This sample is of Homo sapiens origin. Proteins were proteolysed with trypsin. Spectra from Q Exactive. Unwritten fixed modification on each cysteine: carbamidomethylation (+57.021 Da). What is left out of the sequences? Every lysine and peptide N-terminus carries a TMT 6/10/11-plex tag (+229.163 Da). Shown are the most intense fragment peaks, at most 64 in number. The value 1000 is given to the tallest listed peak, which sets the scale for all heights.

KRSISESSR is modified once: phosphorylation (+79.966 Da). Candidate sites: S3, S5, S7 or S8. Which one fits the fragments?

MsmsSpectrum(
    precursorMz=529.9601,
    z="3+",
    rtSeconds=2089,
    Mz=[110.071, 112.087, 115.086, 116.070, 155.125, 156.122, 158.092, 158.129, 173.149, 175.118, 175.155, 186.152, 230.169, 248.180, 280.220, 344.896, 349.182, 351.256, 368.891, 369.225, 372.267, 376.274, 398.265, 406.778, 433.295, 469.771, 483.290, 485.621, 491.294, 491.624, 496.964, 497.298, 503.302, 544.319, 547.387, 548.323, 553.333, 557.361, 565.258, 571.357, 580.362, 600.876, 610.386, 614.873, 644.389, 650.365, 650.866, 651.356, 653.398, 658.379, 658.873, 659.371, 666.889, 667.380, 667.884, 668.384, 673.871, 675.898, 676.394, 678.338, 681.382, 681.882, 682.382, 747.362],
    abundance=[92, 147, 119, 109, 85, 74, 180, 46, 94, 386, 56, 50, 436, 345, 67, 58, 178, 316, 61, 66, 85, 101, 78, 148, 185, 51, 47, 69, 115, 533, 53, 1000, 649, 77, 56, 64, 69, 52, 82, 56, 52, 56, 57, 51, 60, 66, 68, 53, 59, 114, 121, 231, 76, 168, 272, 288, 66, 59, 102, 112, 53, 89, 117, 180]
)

Compatible with y5 at 565.258 and y6 at 678.338: S3. Not compatible: S5. Checked against y3 at 349.182, y5 at 565.258 and y6 at 678.338: S3 fits, no fit for S7. Agreement with y3 at 349.182, y5 at 565.258 and y6 at 678.338 is found for S3 but not for S8. Site assignment: S3 (KRS(ph)ISESSR).

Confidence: 99%
Peak labels: 112.087 is Imm-R-NH3, 158.092 is y1-NH3, 175.118 is y1, 230.169 is tag ion, 349.182 is y3, 372.267 is b2²⁺, 406.778 is b3-H3PO4²⁺, 497.298 is parent-H3PO4³⁺, 503.302 is b4-H2O²⁺, 565.258 is y5, 571.357 is b6-H3PO4²⁺, 614.873 is b7-H3PO4²⁺, 678.338 is y6, 747.362 is y7-H3PO4